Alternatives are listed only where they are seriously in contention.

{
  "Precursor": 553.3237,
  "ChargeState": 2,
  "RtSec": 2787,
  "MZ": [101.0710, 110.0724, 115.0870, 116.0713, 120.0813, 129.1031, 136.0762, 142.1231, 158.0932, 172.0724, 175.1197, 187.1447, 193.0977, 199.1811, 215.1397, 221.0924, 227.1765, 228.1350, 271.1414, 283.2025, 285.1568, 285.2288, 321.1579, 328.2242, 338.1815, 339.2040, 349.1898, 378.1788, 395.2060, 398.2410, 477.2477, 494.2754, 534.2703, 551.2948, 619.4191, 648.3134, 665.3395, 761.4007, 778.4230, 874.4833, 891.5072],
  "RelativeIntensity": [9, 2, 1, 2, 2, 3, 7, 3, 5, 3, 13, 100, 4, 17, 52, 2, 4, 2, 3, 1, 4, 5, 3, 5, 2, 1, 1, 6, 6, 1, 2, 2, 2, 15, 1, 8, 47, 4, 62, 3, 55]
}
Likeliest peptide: TLIINGVGYR - 0.99
Mods: none
Explained intensity: 93%
Cleavages seen: 8 of 9
Source protein: Large ribosomal subunit protein uL6 (rplF, A0A0B7H039)
Protein positions: 86-95
Precursor neutral mass: 1104.633 Da
Order not shown by the fragments: T1-L2
Fragment matches:
175.1197 y1
338.1815 y2
395.2060 y3
494.2754 y4
551.2948 y5
665.3395 y6
778.4230 y7
891.5072 y8
215.1397 b2
328.2242 b3
158.0932 y1-NH3
321.1579 y2-NH3
378.1788 y3-NH3
477.2477 y4-NH3
534.2703 y5-NH3
648.3134 y6-NH3
761.4007 y7-NH3
874.4833 y8-NH3
187.1447 a2
172.0724 int. NG
193.0977 int. GY-CO
199.1811 int. LI-CO
221.0924 int. GY
227.1765 int. LI
228.1350 int. IN
271.1414 int. NGV
285.1568 int. ING
398.2410 int. IING
136.0762 imm(Y)

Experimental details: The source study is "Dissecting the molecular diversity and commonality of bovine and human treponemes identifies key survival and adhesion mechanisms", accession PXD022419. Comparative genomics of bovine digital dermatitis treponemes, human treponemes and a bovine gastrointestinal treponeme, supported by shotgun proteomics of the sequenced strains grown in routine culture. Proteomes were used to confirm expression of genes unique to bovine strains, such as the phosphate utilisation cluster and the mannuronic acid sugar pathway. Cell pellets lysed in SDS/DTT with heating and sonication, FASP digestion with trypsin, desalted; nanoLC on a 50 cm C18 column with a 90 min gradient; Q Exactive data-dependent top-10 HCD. Sample conditions: material: cell pellet. Proteolytic enzyme: trypsin. For these measurements the instrument was Q Exactive.